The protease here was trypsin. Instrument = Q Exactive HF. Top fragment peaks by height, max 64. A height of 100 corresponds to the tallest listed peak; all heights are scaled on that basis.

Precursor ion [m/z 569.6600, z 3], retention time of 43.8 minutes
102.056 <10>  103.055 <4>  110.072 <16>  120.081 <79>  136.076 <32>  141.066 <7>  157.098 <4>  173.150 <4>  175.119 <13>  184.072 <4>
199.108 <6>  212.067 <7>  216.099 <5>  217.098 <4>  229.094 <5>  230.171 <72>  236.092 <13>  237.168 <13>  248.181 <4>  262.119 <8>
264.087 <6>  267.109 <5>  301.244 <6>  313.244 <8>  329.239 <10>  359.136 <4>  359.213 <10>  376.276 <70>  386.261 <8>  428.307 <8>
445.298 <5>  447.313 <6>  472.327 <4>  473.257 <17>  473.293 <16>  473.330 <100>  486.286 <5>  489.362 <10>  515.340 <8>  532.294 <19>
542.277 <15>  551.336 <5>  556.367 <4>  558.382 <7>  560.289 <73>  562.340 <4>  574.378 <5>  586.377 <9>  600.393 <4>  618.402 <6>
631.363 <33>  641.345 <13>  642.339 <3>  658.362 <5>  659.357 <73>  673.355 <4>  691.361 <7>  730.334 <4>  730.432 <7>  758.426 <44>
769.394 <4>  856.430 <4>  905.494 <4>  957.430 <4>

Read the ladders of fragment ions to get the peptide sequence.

Neutral mass 1705.958 Da (precursor m/z 569.6600, 3+).

Stepping through the y ions from the C-terminus, beginning from water plus a proton (19.018):
y1 376.276: +357.258 = K(+229.16)
y2 473.330: +97.054 = P
y3 574.378: +101.048 = T
MH+ exceeds the last y ion by 1132.59, corresponding to an unresolved gap

In the b series, reading runs from the N-terminus and begins at a proton (1.007):
b1 359.213: +358.206 = E with the terminal +229.16
b2 473.257: +114.044 = N
b3 560.289: +87.032 = S
b4 659.357: +99.068 = V
b5 758.426: +99.069 = V
b6 905.494: +147.068 = F

From b 905.494, y 574.378 and the neutral mass: 228.10 = a gap, perhaps D + L/I, or E + V, or M + P, or N + N

Putting the steps together: (tmt)-ENSVVF{228.10}TPK(tmt). This is not a full sequence.

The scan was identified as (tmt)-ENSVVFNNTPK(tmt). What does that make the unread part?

NN weighs 228.086, for the gap of 228.10.
The whole peptide comes to 1705.940 Da, against 1705.958 measured.

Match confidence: high, 90%
Marked peaks: 376.276 = y1, 473.330 = y2, 237.168 = y2(2+), 574.378 = y3, 359.213 = b1, 473.257 = b2, 560.289 = b3, 659.357 = b4, 758.426 = b5, 905.494 = b6, 556.367 = y3-H2O, 542.277 = b3-H2O, 641.345 = b4-H2O, 532.294 = a3, 631.363 = a4, 730.432 = a5, 199.108 = internal TP, 216.099 = internal NT, 229.094 = internal NN, 262.119 = internal FN, 102.056 = imm E, 120.081 = imm F, 230.171 = intact tag